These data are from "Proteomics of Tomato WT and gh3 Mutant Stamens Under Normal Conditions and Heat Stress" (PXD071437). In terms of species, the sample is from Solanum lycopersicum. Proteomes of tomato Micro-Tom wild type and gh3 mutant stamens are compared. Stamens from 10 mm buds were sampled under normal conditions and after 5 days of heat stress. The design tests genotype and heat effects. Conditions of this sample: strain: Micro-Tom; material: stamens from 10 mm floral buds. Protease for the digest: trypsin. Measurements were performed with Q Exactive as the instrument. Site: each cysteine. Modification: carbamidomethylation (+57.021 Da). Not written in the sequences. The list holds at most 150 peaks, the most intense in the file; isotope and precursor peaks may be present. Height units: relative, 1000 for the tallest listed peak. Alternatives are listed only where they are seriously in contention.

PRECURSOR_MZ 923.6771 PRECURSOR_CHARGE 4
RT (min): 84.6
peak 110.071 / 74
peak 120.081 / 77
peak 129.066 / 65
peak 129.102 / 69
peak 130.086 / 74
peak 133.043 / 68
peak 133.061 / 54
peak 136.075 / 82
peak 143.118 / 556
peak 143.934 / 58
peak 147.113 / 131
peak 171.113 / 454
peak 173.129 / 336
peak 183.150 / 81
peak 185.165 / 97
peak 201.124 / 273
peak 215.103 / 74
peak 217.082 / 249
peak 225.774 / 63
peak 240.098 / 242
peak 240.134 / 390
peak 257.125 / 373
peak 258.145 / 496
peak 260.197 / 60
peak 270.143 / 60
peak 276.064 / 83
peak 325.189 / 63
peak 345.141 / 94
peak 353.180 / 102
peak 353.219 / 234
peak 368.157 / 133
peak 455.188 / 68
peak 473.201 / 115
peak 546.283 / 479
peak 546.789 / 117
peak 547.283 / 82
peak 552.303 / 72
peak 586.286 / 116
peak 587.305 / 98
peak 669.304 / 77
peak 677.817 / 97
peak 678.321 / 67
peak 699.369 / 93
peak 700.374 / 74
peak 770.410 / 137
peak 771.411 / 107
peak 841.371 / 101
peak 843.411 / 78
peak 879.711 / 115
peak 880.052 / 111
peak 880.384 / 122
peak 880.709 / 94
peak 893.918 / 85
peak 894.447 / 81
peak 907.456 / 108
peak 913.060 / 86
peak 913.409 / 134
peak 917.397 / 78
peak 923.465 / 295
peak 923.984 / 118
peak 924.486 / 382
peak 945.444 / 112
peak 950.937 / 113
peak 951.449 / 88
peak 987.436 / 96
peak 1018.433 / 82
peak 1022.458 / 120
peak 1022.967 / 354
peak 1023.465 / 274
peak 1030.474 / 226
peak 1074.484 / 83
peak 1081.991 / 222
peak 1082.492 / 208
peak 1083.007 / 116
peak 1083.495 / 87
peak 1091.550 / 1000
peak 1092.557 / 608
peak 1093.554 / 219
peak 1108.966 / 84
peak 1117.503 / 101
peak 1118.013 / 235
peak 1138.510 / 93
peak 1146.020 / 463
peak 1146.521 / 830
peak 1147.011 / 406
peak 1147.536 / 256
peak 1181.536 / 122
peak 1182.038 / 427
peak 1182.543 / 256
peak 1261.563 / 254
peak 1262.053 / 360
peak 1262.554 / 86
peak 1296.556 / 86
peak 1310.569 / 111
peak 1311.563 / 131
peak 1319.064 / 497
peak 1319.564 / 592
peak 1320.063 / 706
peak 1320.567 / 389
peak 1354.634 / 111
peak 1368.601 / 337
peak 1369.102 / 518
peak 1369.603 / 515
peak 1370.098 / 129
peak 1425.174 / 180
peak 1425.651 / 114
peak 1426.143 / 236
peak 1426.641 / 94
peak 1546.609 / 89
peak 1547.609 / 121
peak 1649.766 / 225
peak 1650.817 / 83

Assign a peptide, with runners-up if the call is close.
GISLSEQQLVDCAGAFDNHGCNGGLPSHAFEYIK (prob. 99%)

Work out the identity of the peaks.
imm. H: 110.071
imm. F: 120.081
int AG: 129.066
y1-H2O: 129.102
y1-NH3: 130.086
imm. C(cam): 133.043
imm. Y: 136.075
a2: 143.118
y1: 147.113
b2: 171.113
int IS-CO: 173.129
int IS: 201.124
int VD: 215.103
int SE: 217.082
b3-H2O: 240.134
int QQ: 257.125
b3: 258.145
y2: 260.197
int DC: 276.064
int GGLP: 325.189
int SEQ: 345.141
b4-H2O: 353.219
int SEQQ: 473.201
y9^2+: 546.283
y9^2+ isotope: 546.789
y4: 552.303
b6: 587.305
y5: 699.369
y5 isotope: 700.374
y6: 770.410
y6 isotope: 771.411
y23^3+: 841.371
b8: 843.411
y24^3+: 879.711
y24^3+ isotope: 880.052
y24^3+ 2nd isotope: 880.384
y16^2+: 893.918
y7: 907.456
y17^2+: 950.937
y19^2+: 1081.991
y19^2+ isotope: 1082.492
y9: 1091.550
y9 isotope: 1092.557
y9 2nd isotope: 1093.554
y20^2+: 1117.503
y20^2+ isotope: 1118.013
y21^2+: 1146.020
y21^2+ isotope: 1146.521
y22^2+: 1181.536
y23^2+: 1261.563
y24-NH3^2+: 1310.569
y24^2+: 1319.064
y24^2+ isotope: 1319.564
y24^2+ 2nd isotope: 1320.063
y24^2+ 3rd isotope: 1320.567
y25^2+: 1368.601
y25^2+ isotope: 1369.102
y25^2+ 2nd isotope: 1369.603
y25^2+ 3rd isotope: 1370.098
y15: 1649.766